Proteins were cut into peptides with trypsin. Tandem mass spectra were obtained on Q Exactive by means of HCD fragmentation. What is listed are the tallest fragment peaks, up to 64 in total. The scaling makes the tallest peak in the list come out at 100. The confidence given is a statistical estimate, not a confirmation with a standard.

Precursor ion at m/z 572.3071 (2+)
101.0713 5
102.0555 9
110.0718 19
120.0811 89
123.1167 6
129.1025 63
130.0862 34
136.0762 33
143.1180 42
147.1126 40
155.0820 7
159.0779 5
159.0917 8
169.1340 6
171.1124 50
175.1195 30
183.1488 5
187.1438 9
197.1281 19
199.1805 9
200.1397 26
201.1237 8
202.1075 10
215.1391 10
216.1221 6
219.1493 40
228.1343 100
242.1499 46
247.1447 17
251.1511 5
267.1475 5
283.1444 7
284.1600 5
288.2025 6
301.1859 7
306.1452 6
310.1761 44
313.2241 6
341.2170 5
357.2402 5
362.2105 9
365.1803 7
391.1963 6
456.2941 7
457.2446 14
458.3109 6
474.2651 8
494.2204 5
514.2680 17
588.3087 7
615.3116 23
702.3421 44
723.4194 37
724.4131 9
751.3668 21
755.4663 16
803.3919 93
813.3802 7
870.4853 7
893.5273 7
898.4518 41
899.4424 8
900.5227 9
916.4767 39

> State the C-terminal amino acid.
K, lysine.

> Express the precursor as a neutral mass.
Mass (neutral) 1142.600 Da, computed as (m/z − 1.00728) × 2.

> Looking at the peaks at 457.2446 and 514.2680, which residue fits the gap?
The gap comes to 57.0234. The residue that fits is glycine (G), residue mass 57.0215.

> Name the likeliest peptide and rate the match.
1. GGILTSTGFYK | 99%

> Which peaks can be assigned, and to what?
147.1126 y1, 310.1761 y2, 457.2446 y3, 514.2680 y4, 615.3116 y5, 702.3421 y6, 803.3919 y7, 916.4767 y8, 228.1343 b3, 341.2170 b4, 129.1025 y1-H2O, 130.0862 y1-NH3, 899.4424 y8-NH3, 200.1397 a3, 313.2241 a4, 143.1180 int(GI-CO), 159.0779 int(TG), 171.1124 int(GI), 187.1438 int(LT-CO), 197.1281 int(LT-H2O), 215.1391 int(LT), 306.1452 int(TGF), 120.0811 imm. F, 136.0762 imm. Y

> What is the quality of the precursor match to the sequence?
That is an error of +2.2 ppm, since the calculated m/z is 572.3059.

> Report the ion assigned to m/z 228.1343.
It is b3 at m/z 228.1343: the first 3 residues (GGI), charge 1+.

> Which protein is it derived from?
AT-rich interactive domain-containing protein 2 (ARID2, Q68CP9), residues 559 to 569.